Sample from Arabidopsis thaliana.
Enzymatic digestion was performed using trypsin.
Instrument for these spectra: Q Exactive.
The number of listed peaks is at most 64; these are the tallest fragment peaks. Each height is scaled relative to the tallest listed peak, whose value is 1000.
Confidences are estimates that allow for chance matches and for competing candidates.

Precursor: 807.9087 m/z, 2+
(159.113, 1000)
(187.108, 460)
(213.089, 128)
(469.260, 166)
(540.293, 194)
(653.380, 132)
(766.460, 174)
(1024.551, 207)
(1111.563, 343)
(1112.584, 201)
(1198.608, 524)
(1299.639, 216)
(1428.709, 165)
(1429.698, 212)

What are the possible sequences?
SVETSSEEILAFFR
ID confidence: 0.99

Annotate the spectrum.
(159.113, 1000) a(2)
(187.108, 460) b(2)
(213.089, 128) n/a
(469.260, 166) y(3)
(540.293, 194) y(4)
(653.380, 132) y(5)
(766.460, 174) y(6)
(1024.551, 207) y(8)
(1111.563, 343) y(9)
(1112.584, 201) n/a
(1198.608, 524) y(10)
(1299.639, 216) y(11)
(1428.709, 165) y(12)
(1429.698, 212) n/a

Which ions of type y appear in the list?
y3, y4, y5, y6, y8, y9, y10, y11 and y12.

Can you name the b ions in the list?
b2.

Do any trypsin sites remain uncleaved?
Missed cleavages: none.

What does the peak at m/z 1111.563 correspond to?
The ion y(9) accounts for m/z 1111.563: the last 9 residues (SEEILAFFR), charge 1+.